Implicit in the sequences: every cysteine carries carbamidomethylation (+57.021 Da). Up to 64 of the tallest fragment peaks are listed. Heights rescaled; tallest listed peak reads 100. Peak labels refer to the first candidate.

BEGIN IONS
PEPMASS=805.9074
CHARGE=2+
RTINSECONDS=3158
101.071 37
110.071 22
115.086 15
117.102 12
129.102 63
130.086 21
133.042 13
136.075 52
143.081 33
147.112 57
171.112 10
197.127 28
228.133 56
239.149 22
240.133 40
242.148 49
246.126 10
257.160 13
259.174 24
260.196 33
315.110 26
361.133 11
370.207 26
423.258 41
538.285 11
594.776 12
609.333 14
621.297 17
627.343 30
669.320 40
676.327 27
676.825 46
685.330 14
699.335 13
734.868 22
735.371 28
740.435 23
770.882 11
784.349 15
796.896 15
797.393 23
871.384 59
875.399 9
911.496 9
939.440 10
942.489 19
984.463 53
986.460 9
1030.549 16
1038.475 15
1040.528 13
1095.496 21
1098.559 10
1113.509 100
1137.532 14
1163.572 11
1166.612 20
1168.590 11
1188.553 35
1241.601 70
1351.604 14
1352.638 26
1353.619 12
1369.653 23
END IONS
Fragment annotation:
- Imm-Q, 101.07
- a2, 115.09
- y1-H2O, 129.10
- y1-NH3, 130.09
- Imm-Y, 136.08
- b2, 143.08
- y1, 147.11
- int(AV), 171.11
- int(VQ), 228.13
- b3, 242.15
- int(QK), 257.16
- y2, 260.20
- b4, 370.21
- y3, 423.26
- y4, 538.29
- b11^2+, 594.78
- b6-H2O, 609.33
- y10^2+, 621.30
- b6, 627.34
- y5, 669.32
- y11-H2O^2+, 676.33
- y11-NH3^2+, 676.83
- y11^2+, 685.33
- y12^2+, 734.87
- y12^2+ M+1, 735.37
- b7, 740.44
- y6, 784.35
- p-H2O^2+, 796.90
- p-NH3^2+, 797.39
- y7, 871.38
- b9, 942.49
- y8, 984.46
- y9-H2O, 1095.50
- y9, 1113.51
- b11, 1188.55
- y10, 1241.60
- b12, 1351.60
- y11-NH3, 1352.64
- y11, 1369.65
Proposed peptides:
#1 AAVQKELSDMDYLK, probability 99%
Formula: C70H115N17O24S; Error: -1.2 ppm; Bond coverage: 12 of 13; From protein: Probable RNA-binding protein 19 (RBM19, Q9Y4C8); Measured neutral mass: 1609.800 Da; Order not fixed by the main ion series: none

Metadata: Taxonomy: Homo sapiens. Conditions of this sample: extract: whole proteome; method: triplex SILAC (light/medium/heavy), basic reversed-phase fractionation, Q Exactive; silac mix: light lenalidomide 1 uM, medium lenalidomide 10 uM, heavy DMSO; fraction: 22. Digest: trypsin. Fragmented using HCD.